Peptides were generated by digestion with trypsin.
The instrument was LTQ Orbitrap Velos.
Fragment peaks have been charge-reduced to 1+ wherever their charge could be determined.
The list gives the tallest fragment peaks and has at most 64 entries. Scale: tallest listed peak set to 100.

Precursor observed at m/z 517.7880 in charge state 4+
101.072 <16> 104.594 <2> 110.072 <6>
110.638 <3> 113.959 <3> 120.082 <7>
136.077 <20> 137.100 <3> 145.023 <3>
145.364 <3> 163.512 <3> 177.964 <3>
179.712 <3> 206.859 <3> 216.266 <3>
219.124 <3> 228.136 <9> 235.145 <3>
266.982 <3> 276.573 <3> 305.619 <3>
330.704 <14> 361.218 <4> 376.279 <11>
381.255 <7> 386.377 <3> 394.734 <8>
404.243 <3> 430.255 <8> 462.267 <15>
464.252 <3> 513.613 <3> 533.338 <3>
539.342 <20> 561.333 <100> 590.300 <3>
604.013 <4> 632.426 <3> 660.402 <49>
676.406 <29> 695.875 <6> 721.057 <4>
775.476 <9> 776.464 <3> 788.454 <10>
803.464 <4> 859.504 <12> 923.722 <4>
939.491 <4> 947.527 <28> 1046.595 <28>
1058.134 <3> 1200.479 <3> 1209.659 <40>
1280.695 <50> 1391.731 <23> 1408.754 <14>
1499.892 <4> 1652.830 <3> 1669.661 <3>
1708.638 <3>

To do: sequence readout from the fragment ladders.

The precursor has m/z 517.7880 and charge 4+, which gives a neutral mass of 2067.123 Da.

y ladder (C-terminus first), start = water + proton (19.018):
y1 376.279: +357.261 = K(+229.16)
y2 539.342: +163.063 = Y
y3 676.406: +137.064 = H
y4 775.476: +99.070 = V
y6 947.527: +172.051 = a gap that could be D + G
y7 1046.595: +99.068 = V
y8 1209.659: +163.064 = Y
y9 1280.695: +71.036 = A
y10 1408.754: +128.059 = Q
MH+ - last y ion: 659.38 = an open gap

The b series goes from the N-terminus, and its starting value is a proton (1.007):
b1 361.218: +360.211 = M with the terminal +229.16
b2 462.267: +101.049 = T
b3 561.333: +99.066 = V
b4 660.402: +99.069 = V
b5 788.454: +128.052 = Q
b6 859.504: +71.050 = A

Result: [TMT6plex]-MTVVQAYV[172.051 Da]VHYK[TMT6plex], incomplete where a mass is shown.

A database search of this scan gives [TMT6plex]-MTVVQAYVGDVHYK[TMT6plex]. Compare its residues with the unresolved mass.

172.051: GD, 172.048 by calculation
The whole peptide comes to 2067.123 Da, against 2067.123 measured.

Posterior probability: 99%
Matched peaks: 101.072 is imm Q, 110.072 is imm H, 136.077 is imm Y, 228.136 is internal VQ, 361.218 is b1, 376.279 is y1, 462.267 is b2, 533.338 is a3, 539.342 is y2, 561.333 is b3, 660.402 is b4, 676.406 is y3, 695.875 is y10-18^2, 775.476 is y4, 788.454 is b5, 859.504 is b6, 947.527 is y6, 1046.595 is y7, 1209.659 is y8, 1280.695 is y9, 1391.731 is y10-17, 1408.754 is y10